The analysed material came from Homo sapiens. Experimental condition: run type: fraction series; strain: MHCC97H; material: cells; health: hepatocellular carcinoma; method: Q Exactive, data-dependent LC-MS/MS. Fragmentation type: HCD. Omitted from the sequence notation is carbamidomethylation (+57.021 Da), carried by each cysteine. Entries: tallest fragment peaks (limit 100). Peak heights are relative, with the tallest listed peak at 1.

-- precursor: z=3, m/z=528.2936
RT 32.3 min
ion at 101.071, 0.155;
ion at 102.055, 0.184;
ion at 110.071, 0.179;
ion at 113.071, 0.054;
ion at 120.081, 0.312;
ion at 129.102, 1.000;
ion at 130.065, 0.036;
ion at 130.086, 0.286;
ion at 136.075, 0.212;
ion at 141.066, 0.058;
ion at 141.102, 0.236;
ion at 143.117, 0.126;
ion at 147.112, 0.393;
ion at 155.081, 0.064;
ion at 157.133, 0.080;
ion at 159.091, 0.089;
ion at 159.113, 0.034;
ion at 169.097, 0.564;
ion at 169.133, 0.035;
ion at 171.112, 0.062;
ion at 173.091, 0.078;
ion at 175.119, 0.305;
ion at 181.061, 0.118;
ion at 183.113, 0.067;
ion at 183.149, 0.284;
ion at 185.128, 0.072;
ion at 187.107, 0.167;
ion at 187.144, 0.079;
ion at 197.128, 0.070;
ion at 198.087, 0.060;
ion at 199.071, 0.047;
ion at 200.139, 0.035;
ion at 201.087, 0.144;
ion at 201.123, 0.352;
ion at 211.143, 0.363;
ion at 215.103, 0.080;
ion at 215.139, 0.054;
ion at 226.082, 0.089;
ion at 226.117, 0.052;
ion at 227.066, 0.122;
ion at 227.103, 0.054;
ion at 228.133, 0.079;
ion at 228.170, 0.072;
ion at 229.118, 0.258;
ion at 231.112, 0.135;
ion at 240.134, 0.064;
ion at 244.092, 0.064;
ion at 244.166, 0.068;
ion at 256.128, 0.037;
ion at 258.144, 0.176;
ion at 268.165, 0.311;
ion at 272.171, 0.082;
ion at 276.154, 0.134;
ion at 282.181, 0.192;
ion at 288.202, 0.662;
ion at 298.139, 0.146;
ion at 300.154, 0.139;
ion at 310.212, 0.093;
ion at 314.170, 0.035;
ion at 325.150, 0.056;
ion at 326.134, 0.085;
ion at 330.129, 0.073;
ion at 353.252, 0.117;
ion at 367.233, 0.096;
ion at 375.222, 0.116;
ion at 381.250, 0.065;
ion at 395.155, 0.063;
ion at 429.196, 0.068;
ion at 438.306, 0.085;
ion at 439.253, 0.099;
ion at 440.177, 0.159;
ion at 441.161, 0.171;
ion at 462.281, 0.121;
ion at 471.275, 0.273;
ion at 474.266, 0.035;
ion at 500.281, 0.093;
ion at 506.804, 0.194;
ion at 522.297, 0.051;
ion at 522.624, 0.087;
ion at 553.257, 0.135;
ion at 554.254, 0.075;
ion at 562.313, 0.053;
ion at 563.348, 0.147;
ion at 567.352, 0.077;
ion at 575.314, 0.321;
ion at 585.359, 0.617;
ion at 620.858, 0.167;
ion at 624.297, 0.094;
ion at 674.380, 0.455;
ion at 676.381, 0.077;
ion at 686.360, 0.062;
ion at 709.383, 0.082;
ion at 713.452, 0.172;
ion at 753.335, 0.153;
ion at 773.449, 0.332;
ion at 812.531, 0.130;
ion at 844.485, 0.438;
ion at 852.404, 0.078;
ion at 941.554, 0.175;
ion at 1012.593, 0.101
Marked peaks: 147.112 is y1, 276.154 is y2, 375.222 is y3, 585.359 is y5, 713.452 is y6, 1012.593 is y9, 506.804 is y9++, 563.348 is y10++, 620.858 is y11++, 244.092 is b2, 129.102 is y1-H2O, 130.086 is y1-NH3, 258.144 is y2-H2O, 471.275 is y4-NH3, 567.352 is y5-H2O, 462.281 is y8-H2O++, 226.082 is b2-H2O, 227.066 is b2-NH3, 325.150 is b3-H2O, 326.134 is b3-NH3, 440.177 is b4-H2O, 441.161 is b4-NH3, 553.257 is b5-H2O, 624.297 is b6-H2O, 753.335 is b7-H2O, 852.404 is b8-H2O, 101.071 is a1, 300.154 is DLA internal, 310.212 is PLV internal, 314.170 is LAE internal, 330.129 is DVD internal, 429.196 is DLAE internal, 438.306 is VKPL internal, 439.253 is PLVE internal, 102.055 is imm E
Proposed sequence: QDVDLAEVKPLVEK
Estimated probability: 99%
Calculated monoisotopic mass: 1581.8614 Da; Precursor mass error: -1.5 ppm; Explained intensity: 39%; Backbone bonds with an ion: 9 of 13; Protein: Protein NDRG1 (NDRG1, Q92597); Position in protein: 6-19; Residues the ladder does not order: Q1-D2, A6-V8, P10-L11